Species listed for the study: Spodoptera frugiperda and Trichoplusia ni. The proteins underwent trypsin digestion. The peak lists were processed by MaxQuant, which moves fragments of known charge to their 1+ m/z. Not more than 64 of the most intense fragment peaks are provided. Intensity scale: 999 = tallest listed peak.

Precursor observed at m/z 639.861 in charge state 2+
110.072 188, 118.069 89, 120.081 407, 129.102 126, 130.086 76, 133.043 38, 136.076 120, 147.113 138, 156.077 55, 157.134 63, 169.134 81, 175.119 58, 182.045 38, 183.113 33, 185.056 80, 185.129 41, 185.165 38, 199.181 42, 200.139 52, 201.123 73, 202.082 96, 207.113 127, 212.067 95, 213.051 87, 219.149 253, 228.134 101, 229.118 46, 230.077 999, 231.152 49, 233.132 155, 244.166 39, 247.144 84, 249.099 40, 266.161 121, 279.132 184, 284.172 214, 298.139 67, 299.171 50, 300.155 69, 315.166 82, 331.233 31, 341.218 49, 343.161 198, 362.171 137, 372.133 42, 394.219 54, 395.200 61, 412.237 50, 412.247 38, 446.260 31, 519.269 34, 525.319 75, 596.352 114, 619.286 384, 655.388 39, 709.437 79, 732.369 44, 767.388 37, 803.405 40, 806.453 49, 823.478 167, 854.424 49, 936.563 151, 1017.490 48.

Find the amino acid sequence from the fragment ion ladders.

Neutral precursor mass: 1277.707 Da, from m/z 639.861 at charge 2+.

y ions: C-terminus first, starting mass water plus a proton (19.018):
y1 147.113: +128.095 = K
y2 284.172: +137.059 = H
y4 525.319: +241.147 = a gap that may be L/I + Q (this step gives no order)
y5 596.352: +71.033 = A
y6 709.437: +113.085 = L/I
y7 823.478: +114.041 = N
y8 936.563: +113.085 = L/I
Taking the last y ion from MH+ leaves 342.15 = residues left unassigned

b series, reading in from the N-terminus, initial value a proton (1.007):
b2 230.077: +229.070 = a gap that may be D + N (this step gives no order)
b3 343.161: +113.084 = L/I

So far the sequence reads {229.070}LLNLA{241.147}HK, with masses in place of the unread parts. I and L are not distinguished.

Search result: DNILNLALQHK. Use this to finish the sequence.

DN weighs 229.070, for the gap of 229.070.
LQ weighs 241.143, for the gap of 241.147.
Its calculated mass is 1277.709 Da, and the precursor gives 1277.707.

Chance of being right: 0.99
Fragment annotation: [(230.077, "b2"), (284.172, "y2"), (343.161, "b3"), (110.072, "imm H"), (823.478, "y7"), (936.563, "y8"), (147.113, "y1"), (129.102, "y1-H2O"), (266.161, "y2-H2O"), (596.352, "y5"), (228.134, "int NI"), (202.082, "a2"), (212.067, "b2-H2O"), (213.051, "b2-NH3"), (315.166, "a3"), (709.437, "y6"), (130.086, "y1-NH3"), (525.319, "y4"), (157.134, "int LA-CO"), (395.200, "y3-NH3"), (394.219, "y3-H2O"), (200.139, "int NI-CO"), (299.171, "int NLA"), (341.218, "int NIL"), (806.453, "y7-NH3"), (185.129, "int LA"), (412.247, "y7++")]